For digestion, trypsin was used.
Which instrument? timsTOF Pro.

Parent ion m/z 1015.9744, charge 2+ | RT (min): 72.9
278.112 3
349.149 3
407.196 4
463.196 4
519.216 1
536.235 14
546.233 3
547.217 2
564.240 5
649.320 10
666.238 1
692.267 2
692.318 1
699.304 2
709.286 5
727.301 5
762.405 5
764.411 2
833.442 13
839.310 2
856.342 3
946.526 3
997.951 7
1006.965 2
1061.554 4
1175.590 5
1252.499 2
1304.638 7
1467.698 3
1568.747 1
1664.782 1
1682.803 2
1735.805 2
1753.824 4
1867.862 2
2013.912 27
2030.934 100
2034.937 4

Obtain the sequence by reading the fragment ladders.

Precursor (2+) at m/z 1015.9744: neutral mass 2029.934 Da.

y series, C-terminal end first, starting from the mass of water plus a proton (19.018):
y? 407.196: +388.178 = a gap that this step does not resolve
y? 536.235: +129.039 = E
y? 649.320: +113.085 = L/I
y? 762.405: +113.085 = L/I
y? 833.442: +71.037 = A
y? 946.526: +113.084 = L/I
y? 1061.554: +115.028 = D
y? 1175.590: +114.036 = N
y? 1304.638: +129.048 = E
y? 1467.698: +163.060 = Y
y? 1568.747: +101.049 = T
y? 1682.803: +114.056 = N
y? 1753.824: +71.021 = A
y? 1867.862: +114.038 = N
From the last y ion up to MH+: 163.08 = Y

b series, reading in from the N-terminus, initial value a proton (1.007):
b2 278.112: +277.105 = possibly N + Y (order not shown)
b3 349.149: +71.037 = A
b4 463.196: +114.047 = N
b5 564.240: +101.044 = T
b6 727.301: +163.061 = Y
b7 856.342: +129.041 = E

Together the steps give YNANTYENDLALLE[388.178], with each open stretch written as its mass. Each L may be isoleucine.

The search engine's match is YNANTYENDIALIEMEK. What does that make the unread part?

Gap 388.178 -> MEK (388.178)
Total: 2029.930 Da calculated, 2029.934 Da from the precursor.

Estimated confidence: high, 99%
Marked peaks: 407.196 y3+ | 536.235 y4+ | 649.320 y5+ | 762.405 y6+ | 833.442 y7+ | 946.526 y8+ | 1061.554 y9+ | 1175.590 y10+ | 1304.638 y11+ | 1467.698 y12+ | 1568.747 y13+ | 1682.803 y14+ | 1753.824 y15+ | 1867.862 y16+ | 278.112 b2+ | 349.149 b3+ | 463.196 b4+ | 564.240 b5+ | 727.301 b6+ | 856.342 b7+ | 519.216 y4-NH3+ | 1664.782 y14-H2O+ | 1735.805 y15-H2O+ | 546.233 b5-H2O+ | 547.217 b5-NH3+ | 709.286 b6-H2O+ | 839.310 b7-NH3+ | 1252.499 b11-NH3+ | 699.304 a6+ | 1006.965 prec-H2O++ | 2030.934 prec+